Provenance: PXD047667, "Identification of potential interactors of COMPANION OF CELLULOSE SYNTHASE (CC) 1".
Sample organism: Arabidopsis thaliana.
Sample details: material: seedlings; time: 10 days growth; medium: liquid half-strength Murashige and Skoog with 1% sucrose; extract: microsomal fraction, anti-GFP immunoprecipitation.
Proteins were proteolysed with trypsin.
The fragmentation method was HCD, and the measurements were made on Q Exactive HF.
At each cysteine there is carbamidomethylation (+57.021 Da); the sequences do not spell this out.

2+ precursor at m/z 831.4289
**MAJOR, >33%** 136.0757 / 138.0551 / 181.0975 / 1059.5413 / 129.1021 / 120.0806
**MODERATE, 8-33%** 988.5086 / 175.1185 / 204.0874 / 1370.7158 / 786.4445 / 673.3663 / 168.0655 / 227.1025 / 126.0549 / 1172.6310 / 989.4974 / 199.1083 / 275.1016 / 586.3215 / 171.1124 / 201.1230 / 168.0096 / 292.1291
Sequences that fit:
#1 YQPTLASDLGALQER (0.99)
Modified residues: none; Elemental formula: C72H116N20O25; Calculated mass: 1660.8420 Da; Precursor mass error: +0.7 ppm; Cleavages seen: 7 of 14; Observed mass: 1660.843 Da; Stretches of unproven order: Y1-Q2, P3-T4, S7-D8, G10-E14
Peak annotations:
y1 +R	175.12
y6	673.37
y7 +L	786.44
y9 +SD	988.51
y10 +A	1059.54
y11 +L	1172.63
y13 +PT	1370.72
b2 +YQ	292.13
b9	989.50
b2-NH3	275.10
int(LG)	171.11
int(PT-H2O)	181.10
int(PT)	199.11
immonium Y	136.08